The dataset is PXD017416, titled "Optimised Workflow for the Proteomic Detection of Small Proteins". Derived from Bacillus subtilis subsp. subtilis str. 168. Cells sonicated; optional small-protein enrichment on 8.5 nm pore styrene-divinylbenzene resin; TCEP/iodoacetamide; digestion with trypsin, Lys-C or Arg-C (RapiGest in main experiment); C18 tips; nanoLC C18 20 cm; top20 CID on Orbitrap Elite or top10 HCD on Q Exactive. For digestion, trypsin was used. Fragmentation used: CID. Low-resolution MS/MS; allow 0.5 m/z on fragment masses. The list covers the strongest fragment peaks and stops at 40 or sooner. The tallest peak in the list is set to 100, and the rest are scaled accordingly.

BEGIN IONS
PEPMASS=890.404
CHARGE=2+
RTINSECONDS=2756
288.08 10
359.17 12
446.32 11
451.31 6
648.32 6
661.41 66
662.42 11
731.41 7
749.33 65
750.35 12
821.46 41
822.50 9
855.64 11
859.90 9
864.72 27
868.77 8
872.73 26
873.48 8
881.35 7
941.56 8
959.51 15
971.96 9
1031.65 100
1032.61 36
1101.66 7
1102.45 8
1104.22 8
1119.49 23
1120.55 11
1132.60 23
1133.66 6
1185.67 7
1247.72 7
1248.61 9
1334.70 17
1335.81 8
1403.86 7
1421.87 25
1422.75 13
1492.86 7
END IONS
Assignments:
mz,ion
1031.65,y9
661.41,y6
749.33,b7
821.46,y7
1032.61,y9+i
1421.87,y13
1132.60,y10
1119.49,b10
1334.70,y12
959.51,b9
1422.75,y13+i
359.17,b3
750.35,b7+i
662.42,y6+i
446.32,b4
1120.55,b10+i
288.08,b2
822.50,y7+i
1335.81,y12+i
941.56,b9-H2O
1102.45,b10-NH3
731.41,b7-H2O
1247.72,y11
881.35,precursor-H2O²⁺
1403.86,y13-H2O
1101.66,b10-H2O
1492.86,y14
451.31,y4
1133.66,y10+i
648.32,b6
Best hit: (+26)-NFASSDTPLC(cam)PLC(cam)GSK [0.90]
Modifications: an acetaldehyde adduct on the N-terminus, carbamidomethylation on C10 and carbamidomethylation on C13
Monoisotopic mass: 1778.7968 Da
Share of listed intensity explained: 83%
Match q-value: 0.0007
Protein match: Uncharacterized protein YdjO (ydjO, O34759)
Residues: 34-49
Protein's organism: Bacillus subtilis
Precursor neutral mass: 1778.793 Da
Stretches of unproven order: N1-F2, P8-L9, P11-L12, C13-K16